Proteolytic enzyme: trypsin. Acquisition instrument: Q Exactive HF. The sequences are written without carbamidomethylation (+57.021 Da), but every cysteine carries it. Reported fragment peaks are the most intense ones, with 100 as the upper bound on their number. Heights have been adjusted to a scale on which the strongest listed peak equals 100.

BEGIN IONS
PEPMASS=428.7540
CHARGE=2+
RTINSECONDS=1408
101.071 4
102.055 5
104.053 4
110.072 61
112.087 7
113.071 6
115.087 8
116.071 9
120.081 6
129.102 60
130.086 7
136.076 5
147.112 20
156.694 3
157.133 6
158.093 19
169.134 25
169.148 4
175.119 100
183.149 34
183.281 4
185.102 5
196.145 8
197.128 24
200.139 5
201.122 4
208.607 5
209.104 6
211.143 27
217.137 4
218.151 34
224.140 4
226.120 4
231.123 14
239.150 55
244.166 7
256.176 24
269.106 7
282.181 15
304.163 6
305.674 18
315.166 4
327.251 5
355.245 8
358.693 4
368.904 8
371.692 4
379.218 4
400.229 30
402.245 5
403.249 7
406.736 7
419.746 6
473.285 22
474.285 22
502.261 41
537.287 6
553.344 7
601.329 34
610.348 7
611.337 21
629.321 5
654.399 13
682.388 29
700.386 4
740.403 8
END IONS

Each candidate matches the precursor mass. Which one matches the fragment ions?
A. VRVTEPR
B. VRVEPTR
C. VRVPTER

Candidate C, VRVPTER.

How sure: probable
Assigned peaks: 175.119 = y1 | 239.150 = b2-NH3 | 502.261 = y4 | 601.329 = y5 | 682.388 = b6 | 256.176 = b2 | 158.093 = y1-NH3 | 740.403 = y6-NH3 | 355.245 = b3 | 112.087 = imm(R-NH3) | 553.344 = b5 | 304.163 = y2 | 419.746 = prec-H2O++ | 327.251 = a3 | 102.055 = imm(E) | 379.218 = y6++